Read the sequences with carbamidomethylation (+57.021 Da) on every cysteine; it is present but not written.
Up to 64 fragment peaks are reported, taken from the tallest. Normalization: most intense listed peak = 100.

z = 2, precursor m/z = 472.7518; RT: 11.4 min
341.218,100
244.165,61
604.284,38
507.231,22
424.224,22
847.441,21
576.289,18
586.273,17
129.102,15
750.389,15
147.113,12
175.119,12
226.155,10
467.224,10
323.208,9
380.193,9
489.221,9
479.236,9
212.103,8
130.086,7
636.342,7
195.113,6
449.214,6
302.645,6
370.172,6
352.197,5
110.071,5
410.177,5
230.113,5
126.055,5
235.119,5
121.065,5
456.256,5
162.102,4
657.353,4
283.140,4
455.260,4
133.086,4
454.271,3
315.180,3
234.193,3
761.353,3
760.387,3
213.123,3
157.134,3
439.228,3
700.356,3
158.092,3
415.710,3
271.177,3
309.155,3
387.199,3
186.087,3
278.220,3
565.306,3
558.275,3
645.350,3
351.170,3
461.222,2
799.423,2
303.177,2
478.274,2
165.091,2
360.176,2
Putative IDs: {"PPNASHPPK": "secure, 99%"}
Chemical formula: C42H65N13O12
Explained intensity: 80%
Cleavages seen: 8 of 8
Observed mass: 943.489 Da
Order not fixed by the main ion series: none
Ions assigned: y3 341.218 | y2 244.165 | b6 604.284 | int(PNASH) 507.231 | y8++ 424.224 | y8 847.441 | a6 576.289 | b6-H2O 586.273 | y1-H2O 129.102 | y7 750.389 | y1 147.113 | y2-H2O 226.155 | b5 467.224 | y3-H2O 323.208 | b4 380.193 | int(PN) 212.103 | y1-NH3 130.086 | y6 636.342 | b2 195.113 | b5-H2O 449.214 | b6++ 302.645 | int(PNAS) 370.172 | a4 352.197 | immonium H 110.071 | int(NASH) 410.177 | int(HP) 235.119 | int(PNA) 283.140 | a5 439.228 | int(NA-CO) 158.092 | y8-NH3++ 415.710 | b3 309.155 | int(NA) 186.087 | y5 565.306 | b7++ 351.170 | y4 478.274

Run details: Derived from Homo sapiens. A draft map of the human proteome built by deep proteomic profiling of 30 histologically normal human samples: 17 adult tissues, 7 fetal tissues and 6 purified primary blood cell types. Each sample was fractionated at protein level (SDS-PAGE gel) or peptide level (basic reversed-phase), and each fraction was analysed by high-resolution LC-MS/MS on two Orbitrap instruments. Recorded for this sample: clinical group: histologically normal; time: adult; material: B cells; extract: basic reversed-phase peptide fractionation; method: basic reversed-phase fractionation, LTQ Orbitrap Elite; fraction: 10. Which fragmentation method? HCD.